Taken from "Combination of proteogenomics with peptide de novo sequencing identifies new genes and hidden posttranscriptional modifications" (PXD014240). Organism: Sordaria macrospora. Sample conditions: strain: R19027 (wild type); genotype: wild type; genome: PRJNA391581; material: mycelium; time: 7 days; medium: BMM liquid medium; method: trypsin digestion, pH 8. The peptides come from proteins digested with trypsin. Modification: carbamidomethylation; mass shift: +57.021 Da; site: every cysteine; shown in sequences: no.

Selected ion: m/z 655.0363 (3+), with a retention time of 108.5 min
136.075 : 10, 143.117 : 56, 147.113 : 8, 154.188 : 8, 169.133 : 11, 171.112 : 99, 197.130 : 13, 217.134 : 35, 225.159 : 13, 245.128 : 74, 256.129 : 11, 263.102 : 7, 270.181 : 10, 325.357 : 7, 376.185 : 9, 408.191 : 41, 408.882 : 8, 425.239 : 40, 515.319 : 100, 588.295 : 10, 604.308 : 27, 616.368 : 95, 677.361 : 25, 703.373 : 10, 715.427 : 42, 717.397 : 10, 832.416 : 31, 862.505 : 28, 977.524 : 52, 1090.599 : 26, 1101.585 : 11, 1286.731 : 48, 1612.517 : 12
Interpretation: AVVPFYPVLDFVTPSALK (99%)
Formula: C97H147N19O24
Precursor error: +0.2 ppm
Explained intensity: 90%
Bond coverage: 10 of 17
Source protein: Alpha/beta hydrolase fold-3 domain-containing protein (SMACR_08407, A0A8S8ZLY1)
Location: 216-233
Neutral mass: 1962.087 Da
Residues whose order the peaks leave open: A1-V2, P4-Y6, P7-V8, P14-L17
Peak identities:
136.075 : 10 <imm Y>, 143.117 : 56 <a2>, 147.113 : 8 <y1>, 154.188 : 8 <none>, 169.133 : 11 <VP-CO internal>, 171.112 : 99 <b2>, 197.130 : 13 <VP internal>, 217.134 : 35 <PF-CO internal>, 225.159 : 13 <none>, 245.128 : 74 <PF internal>, 256.129 : 11 <PSA internal>, 263.102 : 7 <DF internal>, 270.181 : 10 <b3>, 325.357 : 7 <none>, 376.185 : 9 <LDF internal>, 408.191 : 41 <PFY internal>, 408.882 : 8 <none>, 425.239 : 40 <PVLD internal>, 515.319 : 100 <y5>, 588.295 : 10 <none>, 604.308 : 27 <PFYPV internal>, 616.368 : 95 <y6>, 677.361 : 25 <b6>, 703.373 : 10 <none>, 715.427 : 42 <y7>, 717.397 : 10 <PFYPVL internal>, 832.416 : 31 <none>, 862.505 : 28 <y8>, 977.524 : 52 <y9>, 1090.599 : 26 <y10>, 1101.585 : 11 <b10>, 1286.731 : 48 <y12>, 1612.517 : 12 <none>